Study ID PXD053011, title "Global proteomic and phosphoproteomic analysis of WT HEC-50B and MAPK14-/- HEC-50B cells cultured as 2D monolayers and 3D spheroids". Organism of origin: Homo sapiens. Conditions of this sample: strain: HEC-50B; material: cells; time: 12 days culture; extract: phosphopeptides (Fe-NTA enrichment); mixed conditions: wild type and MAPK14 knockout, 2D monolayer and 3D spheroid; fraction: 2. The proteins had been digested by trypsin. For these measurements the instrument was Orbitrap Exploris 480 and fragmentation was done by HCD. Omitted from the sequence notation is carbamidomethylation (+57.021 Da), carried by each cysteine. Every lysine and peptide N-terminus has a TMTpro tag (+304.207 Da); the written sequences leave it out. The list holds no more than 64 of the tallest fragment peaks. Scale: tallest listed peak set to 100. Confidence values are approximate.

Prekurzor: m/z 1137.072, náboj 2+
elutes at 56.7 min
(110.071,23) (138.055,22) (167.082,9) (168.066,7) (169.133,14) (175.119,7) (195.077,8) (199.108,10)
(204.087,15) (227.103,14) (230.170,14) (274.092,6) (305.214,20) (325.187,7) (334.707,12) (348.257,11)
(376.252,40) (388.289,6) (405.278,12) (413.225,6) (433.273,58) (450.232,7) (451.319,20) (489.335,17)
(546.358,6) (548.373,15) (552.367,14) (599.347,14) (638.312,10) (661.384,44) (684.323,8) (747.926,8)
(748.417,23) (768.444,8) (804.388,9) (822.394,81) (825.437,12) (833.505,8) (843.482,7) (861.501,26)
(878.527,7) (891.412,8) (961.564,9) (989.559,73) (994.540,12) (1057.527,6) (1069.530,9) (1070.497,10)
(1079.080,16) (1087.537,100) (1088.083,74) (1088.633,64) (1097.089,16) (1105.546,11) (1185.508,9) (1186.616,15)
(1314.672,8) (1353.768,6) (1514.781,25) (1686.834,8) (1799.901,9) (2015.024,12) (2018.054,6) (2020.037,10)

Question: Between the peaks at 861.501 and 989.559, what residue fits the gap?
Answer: The gap comes to 128.058. The residue that fits is glutamine (Q), residue mass 128.059.

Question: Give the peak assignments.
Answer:
y1: 175.12
y4: 450.23
y6: 638.31
y8: 822.39
y11: 1185.51
b1: 376.25
b2: 489.34
b3: 546.36
b4: 661.38
b5: 748.42
b6: 861.50
b7: 989.56
b8: 1088.63
y8-H2O: 804.39
y9-H3PO4: 891.41
y11-H3PO4: 1087.54
y12-H3PO4: 1186.62
y13-H3PO4: 1314.67
y15-H3PO4: 1514.78
y17-H3PO4: 1686.83
y18-H3PO4: 1799.90
b6-H2O: 843.48
b11-H3PO4: 1353.77
a1: 348.26
a6: 833.51
a7: 961.56
prec-H3PO4++: 1088.08
int. QVP: 325.19
cleaved tag: 305.21

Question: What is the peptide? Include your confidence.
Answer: ALGDSLQVPVS[+79.9663]PSSTTSSR
Estimated probability: 99%